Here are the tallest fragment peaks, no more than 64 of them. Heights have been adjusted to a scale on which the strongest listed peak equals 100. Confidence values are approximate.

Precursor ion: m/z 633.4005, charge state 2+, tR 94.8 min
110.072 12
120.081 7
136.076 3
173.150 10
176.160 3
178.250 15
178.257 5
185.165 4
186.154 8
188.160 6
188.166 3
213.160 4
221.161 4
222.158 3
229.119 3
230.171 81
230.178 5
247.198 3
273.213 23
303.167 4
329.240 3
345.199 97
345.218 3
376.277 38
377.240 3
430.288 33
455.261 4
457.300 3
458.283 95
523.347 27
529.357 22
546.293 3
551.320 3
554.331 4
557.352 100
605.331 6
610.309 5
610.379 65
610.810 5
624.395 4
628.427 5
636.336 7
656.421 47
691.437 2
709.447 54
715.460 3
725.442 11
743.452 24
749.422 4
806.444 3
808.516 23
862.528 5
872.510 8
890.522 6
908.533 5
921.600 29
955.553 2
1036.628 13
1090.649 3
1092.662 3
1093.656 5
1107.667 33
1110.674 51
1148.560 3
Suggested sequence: [+229.1629]-DLVVSFK[+229.1629]
Reliability: very strong
Modifications: a TMT 6/10/11-plex tag on the N-terminus and a TMT 6/10/11-plex tag on K7
Elemental formula: C54[13C]8H102N10[15N]2O15
Mass error: +5.4 ppm
Explained intensity: 74%
Protein: Altronate dehydratase (Dhaf_4418, B8FVM1)
Residues: 143-149
Species: Desulfitobacterium hafniense
Residues whose order the peaks leave open: none
Identified fragments: {"b3": 557.352, "b1": 345.199, "b2": 458.283, "cleaved tag": 230.171, "y3": 610.379, "y4": 709.447, "b4": 656.421, "y1": 376.277, "a2": 430.288, "y6": 921.600, "y2": 523.347, "b5": 743.452, "y5": 808.516, "a3": 529.357, "b5-H2O": 725.442, "b6-H2O": 872.510, "F immonium": 120.081, "b6": 890.522, "a6": 862.528, "a4": 628.427, "int(LV-CO)": 185.165, "int(LV)": 213.160, "parent-H2O++": 624.395, "a5": 715.460, "y4-H2O": 691.437}

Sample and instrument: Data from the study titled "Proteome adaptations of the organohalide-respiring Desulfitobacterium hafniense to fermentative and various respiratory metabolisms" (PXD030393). The material is from Desulfitobacterium hafniense DCB-2. The proteins were cleaved with trypsin. The spectra come from Orbitrap Fusion Lumos, and fragmentation was by HCD.